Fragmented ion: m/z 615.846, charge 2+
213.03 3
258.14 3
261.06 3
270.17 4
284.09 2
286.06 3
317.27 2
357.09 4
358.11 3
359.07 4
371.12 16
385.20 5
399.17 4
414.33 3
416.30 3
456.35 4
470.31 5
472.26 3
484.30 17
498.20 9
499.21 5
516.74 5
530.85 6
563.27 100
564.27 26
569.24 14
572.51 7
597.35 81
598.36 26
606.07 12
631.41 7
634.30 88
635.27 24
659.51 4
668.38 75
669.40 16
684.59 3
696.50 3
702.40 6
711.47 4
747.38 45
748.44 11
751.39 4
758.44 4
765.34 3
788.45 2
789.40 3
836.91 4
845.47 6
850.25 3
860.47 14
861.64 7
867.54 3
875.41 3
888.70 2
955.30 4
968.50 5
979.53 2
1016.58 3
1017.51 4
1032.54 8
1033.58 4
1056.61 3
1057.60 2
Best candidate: (cam)-VVDLLAPYQR
How sure: 65%
Runners-up: VVD(cam)LLAPYQR, 25%
Observed mass: 1229.677 Da
Explained peaks (top candidate): [(371.12, "b3"), (456.35, "a4"), (484.30, "b4"), (563.27, "y4"), (564.27, "y4 isotope"), (569.24, "a5"), (597.35, "b5"), (598.36, "b5 isotope"), (634.30, "y5"), (635.27, "y5 isotope"), (668.38, "b6"), (669.40, "b6 isotope"), (747.38, "y6"), (748.44, "y6 isotope"), (765.34, "b7"), (860.47, "y7"), (861.64, "y7 isotope")]

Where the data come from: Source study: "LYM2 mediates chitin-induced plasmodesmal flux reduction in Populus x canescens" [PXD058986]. The sample originates from Populus tremula x Populus alba. The peptides come from proteins digested with trypsin. Source instrument: LTQ Orbitrap Velos. Low-resolution MS/MS; allow 0.5 m/z on fragment masses.